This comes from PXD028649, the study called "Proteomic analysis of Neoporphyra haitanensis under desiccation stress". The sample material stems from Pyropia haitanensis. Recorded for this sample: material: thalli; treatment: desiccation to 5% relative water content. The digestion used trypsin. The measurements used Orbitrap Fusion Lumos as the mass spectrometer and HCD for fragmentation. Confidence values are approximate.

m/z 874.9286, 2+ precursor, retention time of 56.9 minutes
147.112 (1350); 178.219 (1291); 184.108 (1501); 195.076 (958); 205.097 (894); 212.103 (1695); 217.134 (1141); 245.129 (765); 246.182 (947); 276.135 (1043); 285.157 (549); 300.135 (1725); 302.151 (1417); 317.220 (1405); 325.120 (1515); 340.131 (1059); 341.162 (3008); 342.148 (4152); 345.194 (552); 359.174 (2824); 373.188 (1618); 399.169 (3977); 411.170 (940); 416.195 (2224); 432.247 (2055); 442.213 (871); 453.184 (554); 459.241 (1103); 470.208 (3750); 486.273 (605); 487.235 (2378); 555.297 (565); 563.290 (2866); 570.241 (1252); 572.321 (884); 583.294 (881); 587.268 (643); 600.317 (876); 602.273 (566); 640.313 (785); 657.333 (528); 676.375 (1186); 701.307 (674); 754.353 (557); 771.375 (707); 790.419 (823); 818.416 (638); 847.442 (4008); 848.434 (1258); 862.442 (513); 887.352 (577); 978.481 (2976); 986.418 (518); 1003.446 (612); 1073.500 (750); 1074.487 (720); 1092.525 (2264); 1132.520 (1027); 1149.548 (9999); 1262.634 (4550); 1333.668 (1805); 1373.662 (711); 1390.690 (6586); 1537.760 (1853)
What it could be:
#1 NPFGALGNMGNIMDAVK, probability 0.99
Elemental formula: C75H121N21O23S2
Monoisotopic mass: 1747.8386 Da
Precursor error: +2.3 ppm
Explained intensity: 84%
Residues whose order the peaks leave open: N1-P2
Peak identities:
147.112,y1
246.182,y2
317.220,y3
432.247,y4
563.290,y5
676.375,y6
790.419,y7
847.442,y8
978.481,y9
1092.525,y10
1149.548,y11
1262.634,y12
1333.668,y13
1390.690,y14
1537.760,y15
212.103,b2
359.174,b3
416.195,b4
487.235,b5
600.317,b6
657.333,b7
771.375,b8
1073.500,b11
1132.520,y11-NH3
1373.662,y14-NH3
195.076,b2-NH3
341.162,b3-H2O
342.148,b3-NH3
399.169,b4-NH3
470.208,b5-NH3
583.294,b6-NH3
640.313,b7-NH3
754.353,b8-NH3
184.108,a2
459.241,a5
572.321,a6
205.097,FG internal
217.134,PF-CO internal
245.129,PF internal
276.135,FGA internal
285.157,LGN internal
302.151,PFG internal
373.188,PFGA internal
486.273,PFGAL internal